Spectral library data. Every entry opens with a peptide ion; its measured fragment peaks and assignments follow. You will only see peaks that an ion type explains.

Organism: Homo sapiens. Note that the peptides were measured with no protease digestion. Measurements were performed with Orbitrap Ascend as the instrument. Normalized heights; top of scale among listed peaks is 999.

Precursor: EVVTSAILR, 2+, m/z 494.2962
175.119 ... 105 (y1)
199.181 ... 80 (int(IL-CO))
201.124 ... 569 (a2)
211.108 ... 48 (b2-H2O)
227.176 ... 44 (int(IL))
229.118 ... 118 (b2)
288.205 ... 70 (y2)
310.176 ... 69 (b3-H2O)
328.188 ... 36 (b3)
401.288 ... 56 (y3)
411.225 ... 84 (b4-H2O)
472.326 ... 177 (y4)
559.357 ... 577 (y5)
642.393 ... 52 (y6-H2O)
660.405 ... 999 (y6)
759.477 ... 630 (y7)
Assignment confidence: 99%

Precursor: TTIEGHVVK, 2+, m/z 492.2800
110.071 ... 50 (imm. H)
129.102 ... 101 (y1-H2O)
130.086 ... 194 (y1-NH3)
147.113 ... 46 (y1)
175.108 ... 180 (a2)
185.092 ... 106 (b2-H2O)
203.103 ... 190 (b2)
246.181 ... 45 (y2)
298.175 ... 93 (b3-H2O)
539.330 ... 280 (y5)
668.373 ... 559 (y6)
738.383 ... 46 (b7)
781.458 ... 999 (y7)
882.509 ... 252 (y8)
Assignment confidence: 99%

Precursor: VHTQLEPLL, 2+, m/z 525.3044
110.071 ... 49 (imm. H)
132.102 ... 71 (y1)
237.135 ... 62 (b2)
245.186 ... 63 (y2)
338.183 ... 49 (b3)
342.238 ... 226 (y3)
354.689 ... 76 (b6++)
466.241 ... 62 (b4)
472.239 ... 29 (int(TQLE))
480.257 ... 26 (int(HTQL))
551.332 ... 35 (a5)
579.326 ... 259 (b5)
690.357 ... 204 (b6-H2O)
708.368 ... 999 (b6)
805.427 ... 301 (b7)
890.508 ... 50 (a8)
900.489 ... 38 (b8-H2O)
918.506 ... 240 (b8)
Assignment confidence: 99%